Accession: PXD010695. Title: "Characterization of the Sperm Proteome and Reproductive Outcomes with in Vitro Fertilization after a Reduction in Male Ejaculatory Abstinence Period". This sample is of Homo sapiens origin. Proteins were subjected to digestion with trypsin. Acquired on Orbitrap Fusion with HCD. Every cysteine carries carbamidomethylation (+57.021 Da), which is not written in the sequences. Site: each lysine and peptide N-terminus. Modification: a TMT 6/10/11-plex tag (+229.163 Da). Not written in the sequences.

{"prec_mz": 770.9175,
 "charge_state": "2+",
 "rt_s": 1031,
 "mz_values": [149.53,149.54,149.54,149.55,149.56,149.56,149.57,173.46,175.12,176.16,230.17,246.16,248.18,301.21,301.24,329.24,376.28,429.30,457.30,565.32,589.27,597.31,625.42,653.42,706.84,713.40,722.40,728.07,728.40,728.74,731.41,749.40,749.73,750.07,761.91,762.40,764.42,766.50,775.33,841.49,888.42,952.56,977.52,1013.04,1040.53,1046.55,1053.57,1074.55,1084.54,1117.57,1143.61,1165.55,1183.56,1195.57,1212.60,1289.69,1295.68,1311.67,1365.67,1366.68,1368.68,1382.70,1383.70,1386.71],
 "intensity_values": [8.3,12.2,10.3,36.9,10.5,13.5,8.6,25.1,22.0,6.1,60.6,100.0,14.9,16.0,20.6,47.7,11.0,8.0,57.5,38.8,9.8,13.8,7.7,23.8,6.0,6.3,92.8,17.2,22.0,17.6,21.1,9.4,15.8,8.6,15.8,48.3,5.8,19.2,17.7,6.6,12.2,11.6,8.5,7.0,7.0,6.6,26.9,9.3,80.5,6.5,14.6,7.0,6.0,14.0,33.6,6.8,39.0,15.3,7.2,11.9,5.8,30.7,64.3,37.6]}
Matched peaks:
y1 +R: 175.12
y2 +A: 246.16
y6: 589.27
y8 +GE: 775.33
y9 +I: 888.42
y11 +PV: 1084.54
y12 +Q: 1212.60
b1 +V: 329.24
b2 +Q: 457.30
b4 +PV: 653.42
b5 +I: 766.50
b7 +GE: 952.56
b11: 1295.68
y12-NH3: 1195.57
a1: 301.24
a2: 429.30
a4: 625.42
prec-H2O^2: 761.91
prec-NH3^2: 762.40
cleaved tag: 230.17
Rank 1: VQPVIGENGGDAR
Estimated confidence: very high, 99%
Chemical formula: C62[13C]4H110N19[15N]O22
Calculated monoisotopic mass: 1539.8208 Da
Precursor mass error: -0.2 ppm
Bonds covered: 7 of 12
From protein: Oxysterol-binding protein 1 (OSBP, P22059)
Species: Homo sapiens